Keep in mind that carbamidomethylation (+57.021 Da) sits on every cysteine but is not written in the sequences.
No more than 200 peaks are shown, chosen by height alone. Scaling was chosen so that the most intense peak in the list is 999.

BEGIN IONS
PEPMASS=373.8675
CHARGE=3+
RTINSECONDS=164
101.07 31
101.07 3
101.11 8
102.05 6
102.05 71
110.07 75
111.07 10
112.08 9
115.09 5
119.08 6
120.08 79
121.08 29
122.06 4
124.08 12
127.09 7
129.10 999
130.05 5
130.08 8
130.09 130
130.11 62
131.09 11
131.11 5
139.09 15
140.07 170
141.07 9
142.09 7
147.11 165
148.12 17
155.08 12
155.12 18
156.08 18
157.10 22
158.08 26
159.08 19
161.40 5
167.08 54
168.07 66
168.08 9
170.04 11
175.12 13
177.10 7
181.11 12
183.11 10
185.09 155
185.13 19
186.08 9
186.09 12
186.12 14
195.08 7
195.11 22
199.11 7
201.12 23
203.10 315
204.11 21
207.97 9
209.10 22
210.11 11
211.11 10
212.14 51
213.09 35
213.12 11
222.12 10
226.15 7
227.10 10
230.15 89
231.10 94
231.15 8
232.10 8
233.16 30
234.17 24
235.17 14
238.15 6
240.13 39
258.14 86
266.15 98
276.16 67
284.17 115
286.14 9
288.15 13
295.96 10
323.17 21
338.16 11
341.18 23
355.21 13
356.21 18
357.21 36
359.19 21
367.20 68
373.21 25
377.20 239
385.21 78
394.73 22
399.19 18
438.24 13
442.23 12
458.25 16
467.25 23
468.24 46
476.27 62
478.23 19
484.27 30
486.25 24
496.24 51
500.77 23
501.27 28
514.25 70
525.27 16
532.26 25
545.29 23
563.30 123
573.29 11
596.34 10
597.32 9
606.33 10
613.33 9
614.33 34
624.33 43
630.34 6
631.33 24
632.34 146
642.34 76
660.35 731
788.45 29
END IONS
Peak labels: 147.11: y1+ +K, 276.16: y2+ +E, 377.20: y3+ +T, 476.27: y4+ +V, 563.30: y5+ +S, 660.35: y6+ +P, 788.45: y7+ +K, 394.73: y7++, 231.10: b2+ +TE, 129.10: y1-H2O+, 130.09: y1-NH3+, 258.14: y2-H2O+, 359.19: y3-H2O+, 545.29: y5-H2O+, 642.34: y6-H2O+, 500.77: y9-H2O++, 213.09: b2-H2O+, 442.23: b4-H2O+, 203.10: a2+, 157.10: PS-CO internal, 167.08: PS-H2O internal, 183.11: VT-H2O internal, 185.09: PS internal, 201.12: VT internal, 212.14: TK-H2O internal, 226.15: KP internal, 230.15: TK internal, 288.15: SVT internal, 385.21: PSVT internal, 514.25: PSVTE internal, 101.11: imm. K, 102.05: imm. E, 131.09: y1-NH3+ 13C, 148.12: y1+ 13C, 186.09: PS internal 13C, 204.11: a2+ 13C, 231.15: TK internal 13C, 232.10: b2+ 13C
ID: TETKPSVTEK
Match confidence: 0.99
PTMs: none | Molecular formula: C47H82N12O19 | Calculated monoisotopic mass: 1118.5819 Da | Matched intensity: 65% | Backbone bonds with an ion: 8 of 9 | Precursor neutral mass: 1118.581 Da

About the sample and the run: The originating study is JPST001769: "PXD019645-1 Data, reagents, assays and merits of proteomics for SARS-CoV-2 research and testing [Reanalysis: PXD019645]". Proteolysis was carried out with trypsin. The mass spectrometer was Orbitrap Fusion Lumos.